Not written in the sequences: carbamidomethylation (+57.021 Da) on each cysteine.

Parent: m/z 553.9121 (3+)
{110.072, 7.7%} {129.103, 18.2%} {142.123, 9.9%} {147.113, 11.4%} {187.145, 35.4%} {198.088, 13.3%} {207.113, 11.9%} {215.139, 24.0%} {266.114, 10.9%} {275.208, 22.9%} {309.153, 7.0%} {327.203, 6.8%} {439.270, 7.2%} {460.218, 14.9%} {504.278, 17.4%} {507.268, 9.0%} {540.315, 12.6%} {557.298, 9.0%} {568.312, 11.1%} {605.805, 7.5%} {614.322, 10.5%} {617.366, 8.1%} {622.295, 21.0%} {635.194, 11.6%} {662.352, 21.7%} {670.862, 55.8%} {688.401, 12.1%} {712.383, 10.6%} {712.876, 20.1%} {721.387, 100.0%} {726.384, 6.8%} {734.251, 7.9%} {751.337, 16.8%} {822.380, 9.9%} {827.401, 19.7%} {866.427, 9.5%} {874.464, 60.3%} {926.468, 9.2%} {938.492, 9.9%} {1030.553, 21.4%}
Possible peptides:
  CGCEQVVNDLNHSK | high, 90%
Modified residues: only the fixed ones; Elemental formula: C65H106N22O25S2; Calculated mass: 1658.7141 Da; Precursor error: +0.2 ppm; Bond coverage: 4 of 13; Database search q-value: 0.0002; Protein: CheC-like protein domain-containing protein (VC_1083, Q9KT22); Residues: 83-96; Protein's organism: Vibrio cholerae; Neutral mass: 1658.714 Da
Interpreted peaks: 110.072 -> immonium H | 129.103 -> y1-H2O+ | 147.113 -> y1+ | 635.194 -> b5+ | 827.401 -> y7+ | 926.468 -> y8+
Probable co-eluting peptide: EGPAEDFANR (2+), giving 507.268 -> y4+ | 622.295 -> y5+ | 751.337 -> y6+ | 822.380 -> y7+

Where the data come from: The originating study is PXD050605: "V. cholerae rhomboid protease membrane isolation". Derived from Vibrio cholerae O1 biovar El Tor str. N16961. Sample details: strain: N16961; material: membrane fraction; fraction: gel band 10. The proteins were cleaved with trypsin. Mass spectrometer: Orbitrap Fusion Lumos.